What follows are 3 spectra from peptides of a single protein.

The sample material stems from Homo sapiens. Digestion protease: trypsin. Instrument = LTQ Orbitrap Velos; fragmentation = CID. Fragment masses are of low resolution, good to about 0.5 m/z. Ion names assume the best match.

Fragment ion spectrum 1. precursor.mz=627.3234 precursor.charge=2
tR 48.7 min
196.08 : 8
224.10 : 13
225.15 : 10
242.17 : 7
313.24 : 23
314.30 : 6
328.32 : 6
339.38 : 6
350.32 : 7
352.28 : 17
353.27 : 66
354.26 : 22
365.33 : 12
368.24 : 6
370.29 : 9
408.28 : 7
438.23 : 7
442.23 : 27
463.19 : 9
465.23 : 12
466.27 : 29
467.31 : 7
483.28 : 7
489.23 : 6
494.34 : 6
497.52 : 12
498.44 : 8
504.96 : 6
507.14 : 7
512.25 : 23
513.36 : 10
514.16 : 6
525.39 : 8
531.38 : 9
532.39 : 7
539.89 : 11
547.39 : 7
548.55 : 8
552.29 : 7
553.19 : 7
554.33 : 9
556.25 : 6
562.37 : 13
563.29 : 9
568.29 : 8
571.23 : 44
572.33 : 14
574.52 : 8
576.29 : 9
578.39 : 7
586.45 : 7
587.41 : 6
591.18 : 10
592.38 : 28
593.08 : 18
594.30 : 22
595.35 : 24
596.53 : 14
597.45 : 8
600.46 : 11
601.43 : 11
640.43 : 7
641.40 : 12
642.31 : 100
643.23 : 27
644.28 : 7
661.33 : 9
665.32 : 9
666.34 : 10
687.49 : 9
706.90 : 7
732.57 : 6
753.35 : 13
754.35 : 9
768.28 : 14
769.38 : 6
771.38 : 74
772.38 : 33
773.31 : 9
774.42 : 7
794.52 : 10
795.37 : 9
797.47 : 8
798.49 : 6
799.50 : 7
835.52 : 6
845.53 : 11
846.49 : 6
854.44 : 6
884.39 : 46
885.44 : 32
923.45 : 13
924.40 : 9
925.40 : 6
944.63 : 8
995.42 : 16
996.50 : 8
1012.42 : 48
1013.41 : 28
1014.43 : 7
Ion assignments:
| m/z | ion |
|---|---|
| 313.24 | y2 +QR(+10.01) |
| 442.23 | y3 +E |
| 571.23 | y4 +E |
| 642.31 | y5 +A |
| 771.38 | y6 +E |
| 884.39 | y7 +L |
| 1012.42 | y8 +Q |
| 242.17 | b2 +QL |
| 370.29 | b3 +Q |
| 483.28 | b4 +L |
| 553.19 | y4-H2O |
| 753.35 | y6-H2O |
| 224.10 | b2-H2O |
| 352.28 | b3-H2O |
| 353.27 | b3-NH3 |
| 465.23 | b4-H2O |
| 466.27 | b4-NH3 |
| 594.30 | b5-H2O |
| 595.35 | b5-NH3 |
| 665.32 | b6-H2O |
| 666.34 | b6-NH3 |
| 923.45 | b8-H2O |
| 354.26 | b3-NH3 isotope |
| 467.31 | b4-NH3 isotope |
| 572.33 | y4 isotope |
| 643.23 | y5 isotope |
| 772.38 | y6 isotope |
| 885.44 | y7 isotope |
| 1013.41 | y8 isotope |
Leading candidate: QLQLEAEEQR(+10.01) (very high, 99%)

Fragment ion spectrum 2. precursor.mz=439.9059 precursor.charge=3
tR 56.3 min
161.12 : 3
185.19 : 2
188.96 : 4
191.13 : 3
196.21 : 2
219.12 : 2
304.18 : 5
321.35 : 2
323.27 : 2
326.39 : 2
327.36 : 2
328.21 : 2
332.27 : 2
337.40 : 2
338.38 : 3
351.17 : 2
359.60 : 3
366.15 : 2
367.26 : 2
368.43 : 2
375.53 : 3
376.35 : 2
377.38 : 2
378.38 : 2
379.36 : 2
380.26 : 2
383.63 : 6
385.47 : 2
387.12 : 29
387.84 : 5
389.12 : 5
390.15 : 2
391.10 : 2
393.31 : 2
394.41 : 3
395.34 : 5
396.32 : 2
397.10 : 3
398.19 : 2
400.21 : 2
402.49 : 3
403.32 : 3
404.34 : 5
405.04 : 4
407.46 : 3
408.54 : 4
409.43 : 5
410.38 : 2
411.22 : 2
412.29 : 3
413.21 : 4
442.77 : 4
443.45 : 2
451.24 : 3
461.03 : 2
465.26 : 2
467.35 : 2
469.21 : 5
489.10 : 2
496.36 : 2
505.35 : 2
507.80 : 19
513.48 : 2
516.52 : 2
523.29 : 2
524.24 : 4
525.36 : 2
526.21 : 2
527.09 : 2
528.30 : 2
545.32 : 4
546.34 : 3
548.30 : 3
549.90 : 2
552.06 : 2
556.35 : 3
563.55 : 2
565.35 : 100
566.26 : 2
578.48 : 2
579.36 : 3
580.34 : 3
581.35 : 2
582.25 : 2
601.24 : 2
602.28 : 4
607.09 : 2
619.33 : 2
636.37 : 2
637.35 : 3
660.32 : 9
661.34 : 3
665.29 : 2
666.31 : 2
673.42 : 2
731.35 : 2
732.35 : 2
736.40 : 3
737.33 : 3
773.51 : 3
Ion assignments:
| m/z | ion |
|---|---|
| 185.19 | y1 +R(+10.01) |
| 773.51 | y7 |
| 387.12 | y7++ |
| 507.80 | y9++ +LQ |
| 565.35 | y10++ +D |
| 545.32 | b5 |
Leading candidate: GMDLQPGNALK(+8.01)R(+10.01) (very high, 99%)

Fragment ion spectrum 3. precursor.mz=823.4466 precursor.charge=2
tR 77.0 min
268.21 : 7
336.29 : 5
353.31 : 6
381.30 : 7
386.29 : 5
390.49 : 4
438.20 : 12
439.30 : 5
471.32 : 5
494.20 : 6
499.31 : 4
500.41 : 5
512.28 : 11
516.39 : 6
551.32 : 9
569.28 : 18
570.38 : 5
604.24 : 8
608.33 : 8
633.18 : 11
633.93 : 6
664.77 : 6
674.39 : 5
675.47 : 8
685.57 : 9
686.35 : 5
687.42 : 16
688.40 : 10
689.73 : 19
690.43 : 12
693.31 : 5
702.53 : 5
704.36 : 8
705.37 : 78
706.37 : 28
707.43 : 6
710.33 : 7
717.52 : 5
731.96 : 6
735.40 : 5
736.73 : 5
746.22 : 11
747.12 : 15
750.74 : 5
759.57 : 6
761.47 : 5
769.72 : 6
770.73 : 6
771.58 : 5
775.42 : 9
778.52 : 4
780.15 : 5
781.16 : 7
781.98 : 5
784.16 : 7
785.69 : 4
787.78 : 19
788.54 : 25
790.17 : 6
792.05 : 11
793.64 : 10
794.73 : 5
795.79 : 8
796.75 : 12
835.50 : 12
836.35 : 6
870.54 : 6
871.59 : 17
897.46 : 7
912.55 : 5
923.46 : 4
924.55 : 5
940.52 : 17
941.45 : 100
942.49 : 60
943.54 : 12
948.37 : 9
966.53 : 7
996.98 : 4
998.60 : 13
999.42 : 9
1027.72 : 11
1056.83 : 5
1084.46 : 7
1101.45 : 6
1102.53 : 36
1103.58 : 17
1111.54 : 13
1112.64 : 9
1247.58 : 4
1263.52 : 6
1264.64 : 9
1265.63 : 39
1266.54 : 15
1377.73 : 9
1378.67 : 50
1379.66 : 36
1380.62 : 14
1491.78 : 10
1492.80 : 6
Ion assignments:
| m/z | ion |
|---|---|
| 608.33 | y5 |
| 705.37 | y6 +P |
| 871.59 | y7 +R(+10.01) |
| 942.49 | y8 +A |
| 1102.53 | y9 +C(+57.02) |
| 1265.63 | y10 +Y |
| 1378.67 | y11 +L |
| 381.30 | b4 |
| 704.36 | b6 +YC(+57.02) |
| 775.42 | b7 +A |
| 941.45 | b8 +R(+10.01) |
| 1263.52 | b11 +PPQ |
| 494.20 | y4-NH3 |
| 1084.46 | y9-H2O |
| 1247.58 | y10-H2O |
| 923.46 | b8-H2O |
| 353.31 | a4 |
| 689.73 | y11++ or b12++ |
| 1491.78 | y12 or b13 |
| 706.37 | y6 isotope |
| 943.54 | y8 isotope |
| 1103.58 | y9 isotope |
| 1266.54 | y10 isotope |
| 1379.66 | y11 isotope |
Leading candidate: GPLLYC(+57.02)AR(+10.01)PPQDLK(+8.01) (very high, 99%)

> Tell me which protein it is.
Leucine-rich repeat-containing protein 47 (LRRC47, Q8N1G4).

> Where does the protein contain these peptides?
GMDLQPGNALKR (343-354), GPLLYCARPPQDLK (385-398), QLQLEAEEQR (415-424).

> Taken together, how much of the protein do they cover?
The protein has 583 residues and they cover 36 of them (6%).